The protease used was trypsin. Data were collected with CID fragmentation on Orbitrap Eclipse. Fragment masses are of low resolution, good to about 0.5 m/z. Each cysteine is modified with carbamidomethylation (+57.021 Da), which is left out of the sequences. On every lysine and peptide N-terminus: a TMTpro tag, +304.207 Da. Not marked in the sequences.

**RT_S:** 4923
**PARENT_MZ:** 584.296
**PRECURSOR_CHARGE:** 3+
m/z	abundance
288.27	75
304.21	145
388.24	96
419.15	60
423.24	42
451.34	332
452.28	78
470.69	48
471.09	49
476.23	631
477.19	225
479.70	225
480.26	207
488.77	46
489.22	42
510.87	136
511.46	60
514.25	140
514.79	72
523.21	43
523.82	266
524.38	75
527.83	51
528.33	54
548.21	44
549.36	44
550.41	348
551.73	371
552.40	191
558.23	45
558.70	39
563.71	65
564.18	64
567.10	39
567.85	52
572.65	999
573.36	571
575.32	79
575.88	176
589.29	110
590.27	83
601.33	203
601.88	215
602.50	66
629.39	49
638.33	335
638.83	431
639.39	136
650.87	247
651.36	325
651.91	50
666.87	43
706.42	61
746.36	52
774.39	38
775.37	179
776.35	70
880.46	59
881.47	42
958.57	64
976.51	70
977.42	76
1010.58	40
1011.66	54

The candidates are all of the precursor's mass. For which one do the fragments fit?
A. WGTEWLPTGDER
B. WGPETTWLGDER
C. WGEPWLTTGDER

It's B: WGPETTWLGDER. Ion types: b and y; matched: 6 for A, 12 for B and 8 for C.

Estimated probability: 0.99
Ion assignments: 572.65 b7-H2O(2+); 476.23 y4; 638.83 b8(2+); 477.19 y4 13C; 479.70 b6-H2O(2+); 775.37 y6; 304.21 y2; 589.29 y5; 388.24 y6(2+); 977.42 y8; 776.35 y6 13C; 976.51 b6; 419.15 y3; 548.21 b2; 666.87 b9(2+); 774.39 b4